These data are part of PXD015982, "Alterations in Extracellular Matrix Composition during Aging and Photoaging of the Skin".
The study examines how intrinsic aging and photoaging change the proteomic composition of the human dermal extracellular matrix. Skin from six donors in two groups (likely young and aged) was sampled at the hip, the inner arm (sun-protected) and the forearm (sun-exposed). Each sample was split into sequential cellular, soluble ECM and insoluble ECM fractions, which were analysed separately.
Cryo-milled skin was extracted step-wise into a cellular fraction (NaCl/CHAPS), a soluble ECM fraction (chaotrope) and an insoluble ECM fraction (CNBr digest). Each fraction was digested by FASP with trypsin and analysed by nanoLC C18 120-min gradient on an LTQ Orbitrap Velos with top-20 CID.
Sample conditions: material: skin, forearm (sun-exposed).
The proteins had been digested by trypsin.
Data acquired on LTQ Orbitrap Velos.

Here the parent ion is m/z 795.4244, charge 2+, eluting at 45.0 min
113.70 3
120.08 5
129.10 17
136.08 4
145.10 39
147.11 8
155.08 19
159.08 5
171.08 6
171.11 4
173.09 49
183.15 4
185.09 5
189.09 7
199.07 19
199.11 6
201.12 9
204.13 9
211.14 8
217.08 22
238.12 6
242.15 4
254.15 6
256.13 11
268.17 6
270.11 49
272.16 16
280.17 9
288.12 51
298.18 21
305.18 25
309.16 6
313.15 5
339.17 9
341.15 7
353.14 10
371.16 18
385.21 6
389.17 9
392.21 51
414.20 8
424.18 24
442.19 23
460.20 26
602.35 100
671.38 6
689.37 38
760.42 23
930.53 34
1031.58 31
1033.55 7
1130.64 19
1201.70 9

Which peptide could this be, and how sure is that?
TADTAVTGLASPLSTGK
Conf.: confident

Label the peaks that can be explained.
129.10 → y1-H2O
145.10 → a2
147.11 → y1
155.08 → b2-H2O
159.08 → internal TG
171.08 → internal ST-H2O
171.11 → internal AV
173.09 → b2
183.15 → internal PL-CO
185.09 → internal SP
189.09 → internal ST
199.07 → internal DT-H2O
201.12 → internal VT
204.13 → y2
211.14 → internal PL
217.08 → internal DT
238.12 → internal ASP-H2O
242.15 → internal GLA
254.15 → internal TAV-H2O
256.13 → internal ASP
270.11 → b3-H2O
272.16 → internal TAV
280.17 → internal SPL-H2O
288.12 → b3
298.18 → internal SPL
305.18 → y3
371.16 → b4-H2O
389.17 → b4
392.21 → y4
442.19 → b5-H2O
460.20 → b5
602.35 → y6
671.38 → y7-H2O
689.37 → y7
760.42 → y8
930.53 → y10
1031.58 → y11
1130.64 → y12

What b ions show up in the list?
b2, b3, b4 and b5.

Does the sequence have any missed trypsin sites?
None were missed.

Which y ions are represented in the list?
y1, y2, y3, y4, y6, y7, y8, y10, y11 and y12.

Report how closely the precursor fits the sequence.
Referenced to the computed m/z of 795.4227, the error is +2.2 ppm.